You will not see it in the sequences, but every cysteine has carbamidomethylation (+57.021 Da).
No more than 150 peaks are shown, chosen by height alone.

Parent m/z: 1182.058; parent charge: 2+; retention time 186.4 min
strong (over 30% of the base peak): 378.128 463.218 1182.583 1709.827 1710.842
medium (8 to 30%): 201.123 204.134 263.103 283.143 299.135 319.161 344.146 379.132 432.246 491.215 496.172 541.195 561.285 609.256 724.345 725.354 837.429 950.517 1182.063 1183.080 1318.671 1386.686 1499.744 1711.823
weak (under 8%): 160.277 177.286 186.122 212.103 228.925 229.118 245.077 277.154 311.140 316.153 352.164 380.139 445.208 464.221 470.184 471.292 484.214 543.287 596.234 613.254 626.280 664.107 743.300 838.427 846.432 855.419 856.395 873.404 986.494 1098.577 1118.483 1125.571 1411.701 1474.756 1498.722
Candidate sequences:
1. FDDIYPNSANEFIIYEIDGK	99%
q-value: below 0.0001
Source protein: WG repeat-containing protein (PA3716, Q9HXS5)
Residues: 145-164
Residues whose order the peaks leave open: F1-D2, P6-N7, A9-F12, G19-K20
Fragment assignments: y2-H2O at 186.122 | internal DI-CO at 201.123 | y2 at 204.134 | internal PN at 212.103 | internal DI at 229.118 | b2 at 263.103 | internal IY at 277.154 | internal PNS at 299.135 | y3 at 319.161 | internal DDI at 344.146 | b3 at 378.128 | b3 isotope at 379.132 | b3 2nd isotope at 380.139 | y4 at 432.246 | a4 at 463.218 | a4 isotope at 464.221 | internal PNSAN at 484.214 | b4 at 491.215 | y5 at 561.285 | internal PNSANE at 613.254 | y6 at 724.345 | y6 isotope at 725.354 | y7 at 837.429 | y7 isotope at 838.427 | y15++ at 855.419 | y8 at 950.517 | y12 at 1411.701 | y13 at 1498.722 | y15 at 1709.827 | y15 isotope at 1710.842

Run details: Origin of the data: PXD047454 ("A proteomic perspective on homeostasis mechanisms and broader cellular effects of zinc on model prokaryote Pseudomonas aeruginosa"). The sample comes from Pseudomonas aeruginosa PAO1. Experimental condition: material: cells; medium: M9 minimal medium; time: 16 h (mid-log phase). Enzymatic digestion was performed using trypsin. Source instrument: Q Exactive.